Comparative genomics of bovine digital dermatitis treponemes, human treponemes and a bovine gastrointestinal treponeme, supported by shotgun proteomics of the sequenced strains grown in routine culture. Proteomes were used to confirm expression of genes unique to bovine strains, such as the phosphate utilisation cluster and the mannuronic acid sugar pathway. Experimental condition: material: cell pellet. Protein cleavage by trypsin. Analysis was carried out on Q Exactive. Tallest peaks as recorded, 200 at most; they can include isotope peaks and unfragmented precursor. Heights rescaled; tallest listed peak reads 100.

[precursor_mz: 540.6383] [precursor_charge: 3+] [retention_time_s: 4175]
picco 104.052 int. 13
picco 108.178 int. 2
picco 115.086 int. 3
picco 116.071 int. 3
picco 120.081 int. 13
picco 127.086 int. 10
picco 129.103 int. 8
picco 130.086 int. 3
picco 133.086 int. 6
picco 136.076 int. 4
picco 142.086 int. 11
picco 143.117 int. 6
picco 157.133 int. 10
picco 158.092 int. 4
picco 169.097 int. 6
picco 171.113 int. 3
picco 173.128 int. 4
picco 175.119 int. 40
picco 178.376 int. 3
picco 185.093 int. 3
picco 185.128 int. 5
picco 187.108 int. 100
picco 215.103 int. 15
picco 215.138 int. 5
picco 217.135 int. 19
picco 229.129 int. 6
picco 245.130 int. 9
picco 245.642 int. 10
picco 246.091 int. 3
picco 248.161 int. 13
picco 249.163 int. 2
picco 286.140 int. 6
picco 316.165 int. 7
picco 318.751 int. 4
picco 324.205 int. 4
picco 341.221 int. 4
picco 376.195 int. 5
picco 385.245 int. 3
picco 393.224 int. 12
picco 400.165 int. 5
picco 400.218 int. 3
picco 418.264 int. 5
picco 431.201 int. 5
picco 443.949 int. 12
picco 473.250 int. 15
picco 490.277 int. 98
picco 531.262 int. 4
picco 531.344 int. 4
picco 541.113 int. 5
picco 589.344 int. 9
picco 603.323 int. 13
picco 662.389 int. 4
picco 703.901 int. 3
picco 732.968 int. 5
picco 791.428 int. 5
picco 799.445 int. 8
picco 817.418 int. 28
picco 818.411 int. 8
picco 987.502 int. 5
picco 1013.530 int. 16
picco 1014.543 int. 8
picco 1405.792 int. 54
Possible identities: {"DVALRFDLTVPFAR": "very high, 99%"}
Formula: C75H118N20O20
Theoretical neutral mass: 1618.8831 Da
Mass error: +6.1 ppm
Share of listed intensity explained: 70%
Bond coverage: 7 of 13
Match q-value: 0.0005
Residues the ladder does not order: D1-V2, L4-D7, L8-T9, F12-A13
Identified fragments: 120.081 Imm-F | 143.117 VA-CO internal | 157.133 AL-CO internal | 158.092 y1-NH3 | 171.113 VA internal | 175.119 y1 | 185.128 AL internal | 187.108 a2 | 215.103 b2 | 215.138 LT internal | 217.135 PF-CO internal | 229.129 y2-NH3 | 245.130 PF internal | 245.642 y4 2+ | 286.140 b3 | 316.165 PFA internal | 376.195 y3-NH3 | 393.224 y3 | 473.250 y4-NH3 | 490.277 y4 | 589.344 y5 | 817.418 b7 | 1013.530 b9-H2O | 1405.792 y12